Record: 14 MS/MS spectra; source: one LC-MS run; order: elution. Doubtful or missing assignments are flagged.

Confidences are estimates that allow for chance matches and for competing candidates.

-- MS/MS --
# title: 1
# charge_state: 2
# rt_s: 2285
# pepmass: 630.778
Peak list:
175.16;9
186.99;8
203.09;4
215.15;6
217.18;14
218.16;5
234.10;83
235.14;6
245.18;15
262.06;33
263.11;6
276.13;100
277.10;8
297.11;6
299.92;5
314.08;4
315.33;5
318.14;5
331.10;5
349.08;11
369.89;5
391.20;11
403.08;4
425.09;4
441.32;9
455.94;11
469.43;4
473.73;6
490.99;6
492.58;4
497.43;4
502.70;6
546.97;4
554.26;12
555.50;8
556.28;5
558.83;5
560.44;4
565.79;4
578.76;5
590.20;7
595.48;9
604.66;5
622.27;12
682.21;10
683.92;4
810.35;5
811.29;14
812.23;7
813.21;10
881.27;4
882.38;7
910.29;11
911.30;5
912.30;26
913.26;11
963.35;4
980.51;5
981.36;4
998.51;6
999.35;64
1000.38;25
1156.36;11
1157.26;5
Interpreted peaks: 276.13 [y2], 234.10 [a2], 999.35 [y8], 262.06 [b2], 912.30 [y7], 1000.38 [y8 iso1], 245.18 [b2-NH3], 811.29 [y6], 554.26 [y4], 913.26 [y7 iso1], 349.08 [b3], 391.20 [y3], 682.21 [y5], 175.16 [y1], 812.23 [y6 iso1], 331.10 [b3-H2O]
Top hit: NFSTEQYN(+0.98)TR [98%]
Modified residues: deamidation on N8; Formula: C53H77N15O21; Calculated monoisotopic mass: 1259.5418 Da; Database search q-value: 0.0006; Organism: Filifactor alocis; Order taken from the database: N1-F2

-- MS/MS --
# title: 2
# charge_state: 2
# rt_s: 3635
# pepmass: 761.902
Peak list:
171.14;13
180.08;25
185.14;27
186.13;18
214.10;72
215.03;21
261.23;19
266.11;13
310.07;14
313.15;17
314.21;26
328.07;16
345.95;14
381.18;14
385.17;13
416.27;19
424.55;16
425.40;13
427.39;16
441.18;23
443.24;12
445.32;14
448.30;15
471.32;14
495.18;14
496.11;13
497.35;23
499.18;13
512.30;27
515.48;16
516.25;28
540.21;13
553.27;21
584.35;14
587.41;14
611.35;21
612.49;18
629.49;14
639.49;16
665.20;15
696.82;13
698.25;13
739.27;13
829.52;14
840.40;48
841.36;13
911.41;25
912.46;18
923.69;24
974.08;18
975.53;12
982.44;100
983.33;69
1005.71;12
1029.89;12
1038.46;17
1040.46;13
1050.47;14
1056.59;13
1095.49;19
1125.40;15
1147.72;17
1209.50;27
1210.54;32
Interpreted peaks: 982.44 [y9], 214.10 [b2], 983.33 [y9 iso1], 840.40 [y7], 512.30 [a5], 1209.50 [y11], 911.41 [y8], 611.35 [b6], 553.27 [y4], 1095.49 [y10], 912.46 [y8 iso1], 313.15 [b3], 310.07 [y2], 841.36 [y7 iso1], 540.21 [b5], 739.27 [y6]
Top hit: VNVNIAATSVENYK picked at isotope +1 [99%]
Modified residues: none; Formula: C66H108N18O23; Calculated monoisotopic mass: 1520.7835 Da; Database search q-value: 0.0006; Organism: Filifactor alocis; Order taken from the database: V1-N2, S9-V10, E11-N12, Y13-K14

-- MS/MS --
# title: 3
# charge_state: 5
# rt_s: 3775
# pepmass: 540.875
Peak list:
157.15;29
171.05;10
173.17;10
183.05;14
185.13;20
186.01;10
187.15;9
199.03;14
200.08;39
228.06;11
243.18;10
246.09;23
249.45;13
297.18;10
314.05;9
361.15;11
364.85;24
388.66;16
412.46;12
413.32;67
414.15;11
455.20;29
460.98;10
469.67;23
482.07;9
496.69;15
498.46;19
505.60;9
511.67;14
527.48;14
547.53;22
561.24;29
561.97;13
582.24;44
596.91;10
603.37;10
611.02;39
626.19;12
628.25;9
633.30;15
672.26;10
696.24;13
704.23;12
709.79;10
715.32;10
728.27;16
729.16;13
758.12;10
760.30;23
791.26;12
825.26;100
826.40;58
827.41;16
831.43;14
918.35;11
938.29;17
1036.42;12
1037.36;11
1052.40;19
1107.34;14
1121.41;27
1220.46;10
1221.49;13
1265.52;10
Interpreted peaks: 825.26 [y7], 413.32 [y7 2+], 826.40 [y7 iso1], 611.02 [b13 2+], 561.24 [b12 2+], 157.15 [a2 or y1-H2O], 455.20 [b10 2+], 1121.41 [b12], 364.85 [y6 2+], 246.09 [y2], 760.30 [b16 2+], 469.67 [y8 2+], 185.13 [b2], 1052.40 [y9], 938.29 [y8], 728.27 [y6], 511.67 [b11 2+], 696.24 [y19 3+], 626.19 [y11 2+], 361.15 [y3], 228.06 [a3 or y2-H2O], 1220.46 [b13], 314.05 [y5 2+]
Top hit: IAADGEGASHLVVVEAQNLPTEHDAR picked at isotope +1 [99%]
Modified residues: none; Formula: C114H183N35O41; Calculated monoisotopic mass: 2698.3311 Da; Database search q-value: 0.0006; Organism: Filifactor alocis; Order taken from the database: I1-A2, A3-G7, A8-H10, V14-E15, E22-H23, A25-R26

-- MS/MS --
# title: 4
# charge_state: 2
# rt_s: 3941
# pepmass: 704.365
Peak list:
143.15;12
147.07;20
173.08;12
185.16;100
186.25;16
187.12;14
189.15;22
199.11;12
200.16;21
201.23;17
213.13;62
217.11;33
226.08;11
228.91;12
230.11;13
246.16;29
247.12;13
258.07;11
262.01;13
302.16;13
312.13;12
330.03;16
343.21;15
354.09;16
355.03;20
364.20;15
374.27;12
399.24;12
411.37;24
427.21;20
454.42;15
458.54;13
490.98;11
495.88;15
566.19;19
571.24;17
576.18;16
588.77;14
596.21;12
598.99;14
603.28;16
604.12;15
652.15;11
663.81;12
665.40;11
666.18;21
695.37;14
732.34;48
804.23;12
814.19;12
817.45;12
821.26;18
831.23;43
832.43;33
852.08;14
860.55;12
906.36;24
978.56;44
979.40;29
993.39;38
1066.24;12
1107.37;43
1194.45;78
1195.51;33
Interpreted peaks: 185.16 [a2], 1194.45 [y10], 213.13 [b2], 732.34 [y6], 978.56 [y8], 831.23 [y7], 1107.37 [y9], 1195.51 [y10 iso1], 979.40 [y8 iso1], 147.07 [y1], 576.18 [b5], 603.28 [y5], 374.27 [y3], 804.23 [b7]
Top hit: VLSEFVENDLNK picked at isotope +1 [99%]
Modified residues: none; Formula: C62H99N15O22; Calculated monoisotopic mass: 1405.7089 Da; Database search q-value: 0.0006; Organism: Filifactor alocis; Order taken from the database: V1-L2, N8-D9, L10-N11

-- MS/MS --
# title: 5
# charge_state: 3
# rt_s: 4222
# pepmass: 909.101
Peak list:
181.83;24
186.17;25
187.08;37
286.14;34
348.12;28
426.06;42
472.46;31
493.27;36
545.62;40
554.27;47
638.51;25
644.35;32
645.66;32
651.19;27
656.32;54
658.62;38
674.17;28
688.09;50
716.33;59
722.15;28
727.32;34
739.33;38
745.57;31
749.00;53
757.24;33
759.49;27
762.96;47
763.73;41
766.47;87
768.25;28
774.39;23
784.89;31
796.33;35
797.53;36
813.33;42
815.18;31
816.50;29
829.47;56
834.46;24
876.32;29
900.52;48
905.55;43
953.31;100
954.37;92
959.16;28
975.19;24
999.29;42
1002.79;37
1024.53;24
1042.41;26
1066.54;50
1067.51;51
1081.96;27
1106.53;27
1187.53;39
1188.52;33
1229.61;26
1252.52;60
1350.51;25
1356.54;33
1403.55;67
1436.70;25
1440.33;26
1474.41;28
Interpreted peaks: 953.31 [y9], 829.47 [b16 2+], 1066.54 [y10], 658.62 [b6], 493.27 [y4], 651.19 [y6], 1042.41 [b10], 1024.53 [b10-H2O or y20-H2O 2+], 975.19 [y19-H2O 2+]
Top hit: TTDNIIVNNGDDTVNAISQSGTSMQK picked at isotope +2 [85%]
Modified residues: none; Formula: C109H183N33O46S; Calculated monoisotopic mass: 2722.2716 Da; Organism: Filifactor alocis; Order taken from the database: T1-I6, V7-G10, D11-A16, S18-S20, G21-T22, S23-K26

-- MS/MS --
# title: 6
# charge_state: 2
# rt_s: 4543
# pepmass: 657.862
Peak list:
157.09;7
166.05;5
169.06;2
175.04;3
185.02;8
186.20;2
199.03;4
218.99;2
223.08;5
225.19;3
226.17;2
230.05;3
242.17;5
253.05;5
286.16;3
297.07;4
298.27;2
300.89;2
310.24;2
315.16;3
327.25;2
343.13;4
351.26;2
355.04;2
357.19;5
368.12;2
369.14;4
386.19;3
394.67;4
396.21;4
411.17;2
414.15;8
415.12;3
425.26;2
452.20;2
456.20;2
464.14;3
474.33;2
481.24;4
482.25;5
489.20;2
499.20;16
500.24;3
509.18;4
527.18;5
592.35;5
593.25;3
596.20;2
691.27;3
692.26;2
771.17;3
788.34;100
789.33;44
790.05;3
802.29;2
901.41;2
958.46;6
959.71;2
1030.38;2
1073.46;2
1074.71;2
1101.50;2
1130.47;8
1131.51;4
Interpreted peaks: 788.34 [y8], 789.33 [y8 iso1], 499.20 [a6], 185.02 [b2], 1130.47 [y12], 414.15 [b5], 958.46 [y10], 242.17 [b3], 592.35 [y6], 357.19 [b4], 527.18 [b6], 394.67 [y8 2+], 1131.51 [y12 iso1], 396.21 [b5-H2O], 509.18 [b6-H2O], 464.14 [y4], 386.19 [a5], 175.04 [y1], 691.27 [y7], 593.25 [y6 iso1]
Top hit: ALGN(+0.98)GIPVGAFAAR [99%]
Modified residues: deamidation on N4; Formula: C59H95N17O17; Calculated monoisotopic mass: 1313.7092 Da; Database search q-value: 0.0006; Organism: Filifactor alocis; Order taken from the database: A1-L2, G9-A10, F11-A13

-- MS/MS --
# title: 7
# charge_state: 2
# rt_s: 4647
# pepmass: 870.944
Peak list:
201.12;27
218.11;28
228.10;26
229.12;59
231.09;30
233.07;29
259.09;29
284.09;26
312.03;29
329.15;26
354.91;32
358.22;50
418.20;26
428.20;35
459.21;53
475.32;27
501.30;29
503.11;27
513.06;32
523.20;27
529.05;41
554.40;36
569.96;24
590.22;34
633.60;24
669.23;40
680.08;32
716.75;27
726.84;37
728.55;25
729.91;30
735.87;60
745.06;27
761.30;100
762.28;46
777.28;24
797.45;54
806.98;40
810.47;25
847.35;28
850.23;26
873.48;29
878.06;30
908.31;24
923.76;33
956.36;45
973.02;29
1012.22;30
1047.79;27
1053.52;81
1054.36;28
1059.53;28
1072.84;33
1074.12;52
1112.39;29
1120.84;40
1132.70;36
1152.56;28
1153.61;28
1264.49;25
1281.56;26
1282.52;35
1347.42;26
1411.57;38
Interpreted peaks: 761.30 [y6], 1053.52 [y8], 459.21 [b4], 762.28 [y6 iso1], 669.23 [b6-H2O], 231.09 [b2], 312.03 [b3-H2O], 501.30 [y4], 873.48 [y7-NH3], 1054.36 [y8 iso1], 1152.56 [y9], 850.23 [b7], 1281.56 [y10]
Top hit: ETVEEVYEPYLIQK picked at isotope +1 [99%]
Modified residues: none; Formula: C80H122N16O27; Calculated monoisotopic mass: 1738.8665 Da; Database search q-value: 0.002; Organism: Filifactor alocis; Order taken from the database: E1-T2, V3-E4, P9-Y10, L11-K14

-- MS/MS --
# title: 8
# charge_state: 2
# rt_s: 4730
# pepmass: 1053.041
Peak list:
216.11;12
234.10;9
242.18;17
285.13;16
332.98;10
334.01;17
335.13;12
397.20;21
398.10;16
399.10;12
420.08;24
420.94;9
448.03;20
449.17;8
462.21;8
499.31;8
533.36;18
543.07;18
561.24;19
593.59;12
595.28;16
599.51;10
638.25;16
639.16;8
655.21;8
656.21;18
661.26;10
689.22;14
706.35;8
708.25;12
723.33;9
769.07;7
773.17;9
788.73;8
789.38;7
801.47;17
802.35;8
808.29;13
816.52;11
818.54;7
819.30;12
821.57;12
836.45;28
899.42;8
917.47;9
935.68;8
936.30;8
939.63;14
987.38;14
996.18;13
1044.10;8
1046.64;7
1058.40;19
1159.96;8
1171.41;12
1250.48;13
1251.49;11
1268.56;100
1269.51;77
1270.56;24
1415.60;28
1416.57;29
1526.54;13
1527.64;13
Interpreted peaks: 1268.56 [y12], 1269.51 [y12 iso1], 1416.57 [y13 iso1], 836.45 [b8], 1415.60 [y13], 420.08 [a5], 448.03 [b5], 1058.40 [y10], 561.24 [b6], 801.47 [y7], 285.13 [b4], 689.22 [b7], 987.38 [y9], 808.29 [a8], 819.30 [b8-NH3], 708.25 [y13 2+], 1171.41 [y11], 661.26 [a7], 332.98 [y3], 234.10 [y2], 449.17 [b5 iso1], 462.21 [y4], 802.35 [y7 iso1], 899.42 [y8-NH3], 1046.64 [b10]
Top hit: GGIGYLQFPLAADTTHEVSK picked at isotope +1 [99%]
Modified residues: none; Formula: C95H146N24O30; Calculated monoisotopic mass: 2103.0637 Da; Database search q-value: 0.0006; Organism: Filifactor alocis; Order taken from the database: G1-G4, A12-D13, T14-H16, S19-K20

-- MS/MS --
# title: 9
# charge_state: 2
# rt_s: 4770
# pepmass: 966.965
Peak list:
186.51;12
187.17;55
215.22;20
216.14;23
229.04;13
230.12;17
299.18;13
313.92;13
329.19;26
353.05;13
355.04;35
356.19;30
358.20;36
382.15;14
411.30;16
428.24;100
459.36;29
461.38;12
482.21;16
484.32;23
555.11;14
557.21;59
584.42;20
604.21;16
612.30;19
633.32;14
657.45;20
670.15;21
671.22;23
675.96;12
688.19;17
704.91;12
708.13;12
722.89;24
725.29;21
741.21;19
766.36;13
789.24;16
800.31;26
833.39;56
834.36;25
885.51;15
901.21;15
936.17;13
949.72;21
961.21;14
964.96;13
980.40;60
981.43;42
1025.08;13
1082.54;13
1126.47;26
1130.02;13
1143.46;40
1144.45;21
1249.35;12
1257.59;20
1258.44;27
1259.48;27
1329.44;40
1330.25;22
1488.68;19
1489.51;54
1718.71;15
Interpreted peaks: 428.24 [y4], 980.40 [y8], 557.21 [y5], 833.39 [y7], 187.17 [a2], 1489.51 [y12], 981.43 [y8 iso1], 1329.44 [y11], 1143.46 [y9], 1258.44 [y10], 1126.47 [y9-NH3], 834.36 [y7 iso1], 1330.25 [y11 iso1], 1144.45 [y9 iso1], 670.15 [y6], 215.22 [b2], 604.21 [b5], 1718.71 [y14], 936.17 [b8-NH3]
Top hit: TLTQC(+57.02)AN(+0.98)YFYIEPGVR [85%]
Modified residues: carbamidomethylation on C5 and deamidation on N7; Formula: C87H129N21O27S; Calculated monoisotopic mass: 1931.9087 Da; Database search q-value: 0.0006; Organism: Filifactor alocis; Order taken from the database: T1-L2, T3-Q4, P13-R16

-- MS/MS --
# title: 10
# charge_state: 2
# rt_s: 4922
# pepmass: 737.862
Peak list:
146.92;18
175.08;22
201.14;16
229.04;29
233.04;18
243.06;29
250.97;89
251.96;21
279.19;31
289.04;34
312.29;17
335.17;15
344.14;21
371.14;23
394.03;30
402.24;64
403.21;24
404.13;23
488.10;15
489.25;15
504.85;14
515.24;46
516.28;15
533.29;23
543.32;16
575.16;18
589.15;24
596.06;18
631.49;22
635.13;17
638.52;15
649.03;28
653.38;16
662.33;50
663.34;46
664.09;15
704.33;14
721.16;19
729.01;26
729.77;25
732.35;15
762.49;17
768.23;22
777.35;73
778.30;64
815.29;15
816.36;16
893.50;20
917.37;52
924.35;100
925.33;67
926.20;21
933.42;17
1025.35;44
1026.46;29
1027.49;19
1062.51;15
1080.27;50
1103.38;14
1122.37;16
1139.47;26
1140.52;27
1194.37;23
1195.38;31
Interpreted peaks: 924.35 [y7], 777.35 [y6], 925.33 [y7 iso1], 402.24 [y3], 662.33 [y5], 515.24 [y4], 1025.35 [y8], 289.04 [y2], 1026.46 [y8 iso1], 1139.47 [y9], 403.21 [y3 iso1], 175.08 [y1], 335.17 [b3], 516.28 [y4 iso1]
Top hit: YGNNTFDFILNR picked at isotope +1 [99%]
Modified residues: none; Formula: C67H96N18O20; Calculated monoisotopic mass: 1472.7048 Da; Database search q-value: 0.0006; Organism: Filifactor alocis; Order taken from the database: Y1-N3

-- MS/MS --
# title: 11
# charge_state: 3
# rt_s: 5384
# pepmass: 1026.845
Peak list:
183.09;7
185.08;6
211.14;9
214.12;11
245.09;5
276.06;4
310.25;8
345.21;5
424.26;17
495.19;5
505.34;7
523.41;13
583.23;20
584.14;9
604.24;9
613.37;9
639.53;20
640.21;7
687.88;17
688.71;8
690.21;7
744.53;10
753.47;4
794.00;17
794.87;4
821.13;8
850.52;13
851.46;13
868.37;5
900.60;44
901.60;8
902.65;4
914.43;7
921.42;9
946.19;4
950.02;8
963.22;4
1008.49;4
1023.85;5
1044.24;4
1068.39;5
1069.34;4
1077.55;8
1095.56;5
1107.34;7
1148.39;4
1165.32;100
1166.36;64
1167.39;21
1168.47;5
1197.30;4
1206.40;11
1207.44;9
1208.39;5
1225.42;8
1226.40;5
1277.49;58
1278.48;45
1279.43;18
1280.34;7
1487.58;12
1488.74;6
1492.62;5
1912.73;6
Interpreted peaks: 1165.32 [y10], 1166.36 [y10 iso1], 1277.49 [b11], 900.60 [b16 2+], 639.53 [b11 2+ or y11 2+], 583.23 [y10 2+], 794.00 [b14 2+], 687.88 [b12 2+], 1487.58 [b13], 1206.40 [b10], 744.53 [b13 2+], 921.42 [y8], 604.24 [b10 2+], 1207.44 [b10 iso1], 1077.55 [b9], 914.43 [b8], 690.21 [y6], 505.34 [y4], 1488.74 [b13 iso1], 185.08 [b2], 1912.73 [b17], 1068.39 [y9], 345.21 [y3], 1148.39 [y10-NH3], 1069.34 [y9 iso1]
Top hit: AIDETERVYEAPLVNVIPFAC(+57.02)NAC(+57.02)PTK picked at isotope +1 [75%]; else AIDETERVYEAPLVN(+0.98)VIPFAC(+57.02)NAC(+57.02)PTK [20%]
The 1 Da shift has two readings: isotope or deamidation.
Organism: Filifactor alocis

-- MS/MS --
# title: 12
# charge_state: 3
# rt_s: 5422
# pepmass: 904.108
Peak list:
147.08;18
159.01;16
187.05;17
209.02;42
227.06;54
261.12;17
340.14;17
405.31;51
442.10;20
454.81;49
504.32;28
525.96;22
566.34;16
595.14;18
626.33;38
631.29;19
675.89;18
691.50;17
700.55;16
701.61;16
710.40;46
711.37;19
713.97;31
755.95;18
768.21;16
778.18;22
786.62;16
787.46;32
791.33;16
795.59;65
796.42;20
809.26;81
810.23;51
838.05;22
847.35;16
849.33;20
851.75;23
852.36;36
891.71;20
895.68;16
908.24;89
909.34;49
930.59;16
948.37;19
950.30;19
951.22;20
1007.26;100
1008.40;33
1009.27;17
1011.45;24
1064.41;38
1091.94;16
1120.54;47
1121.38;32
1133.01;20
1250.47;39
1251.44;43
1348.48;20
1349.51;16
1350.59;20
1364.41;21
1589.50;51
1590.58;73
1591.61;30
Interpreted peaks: 1007.26 [b10], 908.24 [b9], 809.26 [b8], 795.59 [y13 2+], 810.23 [b8 iso1], 405.31 [b8 2+], 454.81 [b9 2+], 909.34 [b9 iso1], 1120.54 [b11], 1251.44 [y22 2+], 209.02 [b2], 1250.47 [y10], 1064.41 [y9], 852.36 [y14 2+], 1008.40 [b10 iso1], 1121.38 [b11 iso1], 504.32 [b10 2+], 778.18 [y6], 951.22 [y16 2+], 849.33 [y7], 631.29 [y5], 950.30 [y8], 147.08 [y1], 595.14 [b6], 791.33 [b8-H2O or y21 3+], 159.01 [imm W]
Top hit: AHEEGADVVVLPELWNTAFHMSEK picked at isotope +1 [99%]
Modified residues: none; Formula: C121H181N31O38S; Calculated monoisotopic mass: 2708.2905 Da; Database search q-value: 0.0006; Organism: Filifactor alocis; Order taken from the database: A1-H2, E3-A6, D7-V8, P12-L14, H20-E23

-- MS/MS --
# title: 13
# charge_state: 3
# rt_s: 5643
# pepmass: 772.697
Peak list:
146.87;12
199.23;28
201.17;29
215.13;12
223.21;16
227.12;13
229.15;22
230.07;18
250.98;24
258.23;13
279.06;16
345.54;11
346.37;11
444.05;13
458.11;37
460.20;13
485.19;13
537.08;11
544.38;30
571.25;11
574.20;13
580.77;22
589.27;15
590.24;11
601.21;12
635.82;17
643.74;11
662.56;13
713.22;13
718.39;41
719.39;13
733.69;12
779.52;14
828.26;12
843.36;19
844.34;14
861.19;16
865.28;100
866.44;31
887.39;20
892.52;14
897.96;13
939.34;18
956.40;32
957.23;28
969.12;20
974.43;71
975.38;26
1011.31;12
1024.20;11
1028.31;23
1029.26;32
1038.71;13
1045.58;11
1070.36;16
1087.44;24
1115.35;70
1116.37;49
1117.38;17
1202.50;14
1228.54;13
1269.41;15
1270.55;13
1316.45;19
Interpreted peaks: 865.28 [y7], 974.43 [b9], 1115.35 [y9], 1116.37 [y9 iso1], 718.39 [y6], 956.40 [b9-H2O], 866.44 [y7 iso1], 544.38 [b10 2+], 199.23 [a2], 975.38 [b9 iso1], 1087.44 [b10], 1028.31 [y8], 887.39 [b8 or y15 2+], 589.27 [y5], 1228.54 [y10], 719.39 [y6 iso1], 227.12 [b2], 460.20 [y4], 1011.31 [y8-NH3], 146.87 [y1], 601.21 [b11 2+], 571.25 [y5-H2O]
Top hit: LISNNDDDSLLSYFEENAQK picked at isotope +1 [99%]
Modified residues: none; Formula: C99H151N25O39; Calculated monoisotopic mass: 2314.0601 Da; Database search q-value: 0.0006; Organism: Filifactor alocis; Order taken from the database: S3-S9, N17-Q19

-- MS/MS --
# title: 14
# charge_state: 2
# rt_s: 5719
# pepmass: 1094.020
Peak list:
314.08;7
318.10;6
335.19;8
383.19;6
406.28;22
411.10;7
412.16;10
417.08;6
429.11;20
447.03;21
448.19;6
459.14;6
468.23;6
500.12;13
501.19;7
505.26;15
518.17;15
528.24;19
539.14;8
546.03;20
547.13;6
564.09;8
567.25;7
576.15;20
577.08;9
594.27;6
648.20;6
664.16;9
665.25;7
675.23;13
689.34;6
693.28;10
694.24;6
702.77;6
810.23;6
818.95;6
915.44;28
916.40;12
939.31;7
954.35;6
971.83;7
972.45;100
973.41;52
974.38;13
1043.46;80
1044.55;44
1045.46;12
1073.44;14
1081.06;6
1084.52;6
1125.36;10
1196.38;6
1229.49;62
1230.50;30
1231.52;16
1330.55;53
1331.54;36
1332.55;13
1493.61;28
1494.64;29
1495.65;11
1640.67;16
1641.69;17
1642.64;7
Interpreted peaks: 972.45 [y10], 1043.46 [y11], 1229.49 [y12], 1330.55 [y13], 973.41 [y10 iso1], 1044.55 [y11 iso1], 1331.54 [y13 iso1], 1230.50 [y12 iso1], 1494.64 [y14 iso1], 1493.61 [y14], 915.44 [y9], 406.28 [y4], 447.03 [b4], 429.11 [b4-H2O], 576.15 [y6], 546.03 [b5], 1641.69 [y15 iso1], 1640.67 [y15], 505.26 [y5], 518.17 [a5], 675.23 [b6-H2O], 916.40 [y9 iso1], 1125.36 [b9-H2O], 693.28 [b6], 577.08 [y6 iso1], 335.19 [y3], 939.31 [b8-H2O], 314.08 [b3-H2O], 1084.52 [precursor-H2O 2+], 689.34 [y7], 1196.38 [b10-H2O], 318.10 [y3-NH3], 448.19 [b4 iso1], 547.13 [b5 iso1], 954.35 [y10-H2O]
Top hit: ESDDVFYTWAGPEIAVASTK picked at isotope +1 [99%]
Modified residues: none; Formula: C99H144N22O34; Calculated monoisotopic mass: 2185.0215 Da; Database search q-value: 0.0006; Organism: Filifactor alocis; Order taken from the database: E1-D4, P12-E13, S18-K20

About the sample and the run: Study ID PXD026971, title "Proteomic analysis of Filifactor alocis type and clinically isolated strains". The sample material stems from Filifactor alocis. Plate-grown cells (FAA, anaerobic, 3 days) suspended in PBS, digested with PreOmics iST kit; nano-LC C18 (EASY-Spray) 110 min gradient, Orbitrap Fusion DDA, HCD ion trap MS/MS; pooled reference sample for Progenesis label-free quantification. Sample conditions: material: cells; medium: fastidious anaerobe agar; time: 3 days; extract: tryptic digest (PreOmics iST). Digestion enzyme: trypsin. Setup: Orbitrap Fusion, HCD. MS2 resolution: low (0.5 m/z tolerance).